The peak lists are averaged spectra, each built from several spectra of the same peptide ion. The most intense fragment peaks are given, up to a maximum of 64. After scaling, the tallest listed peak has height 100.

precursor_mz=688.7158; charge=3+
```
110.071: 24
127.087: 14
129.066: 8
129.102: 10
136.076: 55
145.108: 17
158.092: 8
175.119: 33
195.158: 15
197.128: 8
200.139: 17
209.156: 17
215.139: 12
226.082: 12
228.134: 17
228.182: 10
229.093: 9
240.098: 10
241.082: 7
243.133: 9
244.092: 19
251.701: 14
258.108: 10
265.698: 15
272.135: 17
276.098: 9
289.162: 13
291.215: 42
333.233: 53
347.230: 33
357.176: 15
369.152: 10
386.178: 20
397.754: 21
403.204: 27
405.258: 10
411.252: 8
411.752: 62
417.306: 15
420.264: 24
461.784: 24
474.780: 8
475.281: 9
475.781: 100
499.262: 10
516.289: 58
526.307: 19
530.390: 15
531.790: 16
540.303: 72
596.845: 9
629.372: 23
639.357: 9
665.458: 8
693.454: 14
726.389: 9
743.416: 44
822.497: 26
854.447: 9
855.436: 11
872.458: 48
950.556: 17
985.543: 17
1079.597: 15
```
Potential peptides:
#1 [+144.1021]-K[+144.1021]LYEQEIENILNNR, probability 0.99
Intensity explained: 74%
Cleavages seen: 13 of 13
Fragment matches:
136.08 imm Y
145.11 cleaved tag
158.09 y1-NH3+
175.12 y1+
200.14 NI-CO internal
209.16 b1++
215.14 EI-CO internal
226.08 EN-H2O internal
228.13 NI internal
229.09 NN internal
240.10 EQ-H2O internal
243.13 EI internal
244.09 EN internal
258.11 EQ internal
265.70 b2++
272.14 y2-NH3+
289.16 y2+
347.23 b3++
357.18 IEN internal
386.18 y3-NH3+
403.20 y3+
411.75 b4++
417.31 b1+
475.78 b5++
499.26 y4-NH3+
516.29 y4+
530.39 b2+
531.79 b6-NH3++
540.30 b6++
596.85 b7++
629.37 y5+
665.46 a3+
693.45 b3+
726.39 y6-NH3+
743.42 y6+
822.50 b4+
854.45 y7-H2O+
855.44 y7-NH3+
872.46 y7+
950.56 b5+
985.54 y8+
1079.60 b6+

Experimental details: Derived from Plasmodium falciparum. Frag. method: HCD.